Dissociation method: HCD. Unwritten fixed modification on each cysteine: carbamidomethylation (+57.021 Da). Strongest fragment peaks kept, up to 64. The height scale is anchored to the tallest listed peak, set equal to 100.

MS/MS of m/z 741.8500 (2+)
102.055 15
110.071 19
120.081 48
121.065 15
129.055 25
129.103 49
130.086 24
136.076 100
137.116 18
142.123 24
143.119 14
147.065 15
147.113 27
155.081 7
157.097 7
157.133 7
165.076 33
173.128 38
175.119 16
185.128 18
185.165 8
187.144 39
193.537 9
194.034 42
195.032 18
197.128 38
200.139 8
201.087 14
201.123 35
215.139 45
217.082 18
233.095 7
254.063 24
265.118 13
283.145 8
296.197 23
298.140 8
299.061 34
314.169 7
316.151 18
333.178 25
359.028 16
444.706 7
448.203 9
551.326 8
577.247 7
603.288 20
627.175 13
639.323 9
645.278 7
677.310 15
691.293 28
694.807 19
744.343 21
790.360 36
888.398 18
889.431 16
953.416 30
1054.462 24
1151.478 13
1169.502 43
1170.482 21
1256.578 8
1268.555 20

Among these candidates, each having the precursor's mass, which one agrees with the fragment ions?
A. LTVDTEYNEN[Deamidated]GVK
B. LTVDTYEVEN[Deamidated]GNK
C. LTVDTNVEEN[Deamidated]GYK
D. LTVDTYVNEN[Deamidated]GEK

Chosen: D (LTVDTYVNEN[Deamidated]GEK).

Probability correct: 0.99
Labelled peaks: 102.055 -> imm E, 129.103 -> y1-H2O, 130.086 -> y1-NH3, 136.076 -> imm Y, 147.113 -> y1, 173.128 -> internal-TV-CO, 187.144 -> a2, 197.128 -> b2-H2O, 201.123 -> internal-TV, 215.139 -> b2, 217.082 -> internal-DT, 265.118 -> internal-TY, 296.197 -> b3-H2O, 316.151 -> y3-NH3, 333.178 -> y3, 448.203 -> y4, 577.247 -> y5, 691.293 -> y6, 790.360 -> y7, 889.431 -> b8-NH3, 953.416 -> y8, 1054.462 -> y9, 1151.478 -> y10-H2O, 1169.502 -> y10, 1268.555 -> y11